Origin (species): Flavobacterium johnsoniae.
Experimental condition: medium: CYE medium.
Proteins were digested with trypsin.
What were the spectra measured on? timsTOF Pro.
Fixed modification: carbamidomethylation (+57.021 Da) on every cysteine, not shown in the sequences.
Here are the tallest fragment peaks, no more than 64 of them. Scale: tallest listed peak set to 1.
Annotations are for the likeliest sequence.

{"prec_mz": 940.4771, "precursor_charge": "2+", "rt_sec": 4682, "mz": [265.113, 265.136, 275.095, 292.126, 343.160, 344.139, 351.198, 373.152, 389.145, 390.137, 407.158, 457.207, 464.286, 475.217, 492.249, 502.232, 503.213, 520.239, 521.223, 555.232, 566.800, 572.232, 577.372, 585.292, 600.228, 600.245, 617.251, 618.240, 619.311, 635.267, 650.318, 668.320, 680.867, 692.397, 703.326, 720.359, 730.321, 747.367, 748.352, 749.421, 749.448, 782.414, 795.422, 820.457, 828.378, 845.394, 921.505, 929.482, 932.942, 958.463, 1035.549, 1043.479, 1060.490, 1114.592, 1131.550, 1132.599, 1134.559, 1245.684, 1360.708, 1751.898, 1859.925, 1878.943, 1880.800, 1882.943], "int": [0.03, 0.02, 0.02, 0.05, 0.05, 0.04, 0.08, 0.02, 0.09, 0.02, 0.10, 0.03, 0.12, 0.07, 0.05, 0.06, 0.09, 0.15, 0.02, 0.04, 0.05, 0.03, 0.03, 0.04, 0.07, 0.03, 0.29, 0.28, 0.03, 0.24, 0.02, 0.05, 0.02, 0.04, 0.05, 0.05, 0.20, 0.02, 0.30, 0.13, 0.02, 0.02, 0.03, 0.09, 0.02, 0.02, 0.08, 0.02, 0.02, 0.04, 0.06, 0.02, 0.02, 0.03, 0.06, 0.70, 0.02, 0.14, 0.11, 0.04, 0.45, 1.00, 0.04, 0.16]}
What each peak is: 351.198 -> y3 +FGK, 464.286 -> y4 +L, 577.372 -> y5 +I, 692.397 -> y6 +D, 749.421 -> y7 +G, 820.457 -> y8 +A, 921.505 -> y9 +T, 1035.549 -> y10 +N, 1132.599 -> y11 +P, 566.800 -> y11²⁺, 1245.684 -> y12 +L, 1360.708 -> y13 +D, 680.867 -> y13²⁺, 1751.898 -> y16 +YN(deam)L, 292.126 -> b2 +QY, 407.158 -> b3 +N(deam), 520.239 -> b4 +L, 635.267 -> b5 +D, 748.352 -> b6 +L, 845.394 -> b7 +P, 1060.490 -> b9 +NT, 1114.592 -> y11-H2O, 389.145 -> b3-H2O, 502.232 -> b4-H2O, 503.213 -> b4-NH3, 617.251 -> b5-H2O, 618.240 -> b5-NH3, 828.378 -> b7-NH3, 1043.479 -> b9-NH3, 492.249 -> a4, 720.359 -> a6
Suggested sequence: QYN(deam)LDLPNTAGDILFGK [good, 95%]
Mods: deamidation on N3
Calculated monoisotopic mass: 1878.9363 Da
Mass error: +1.8 ppm
Matched intensity: 56%
Bond coverage: 14 of 16
Protein match: Transporter (SAMN05444388_102590, A0A1M5JLB0)
Location: 260-276
Neutral mass: 1878.940 Da
Residues whose order the peaks leave open: F15-K17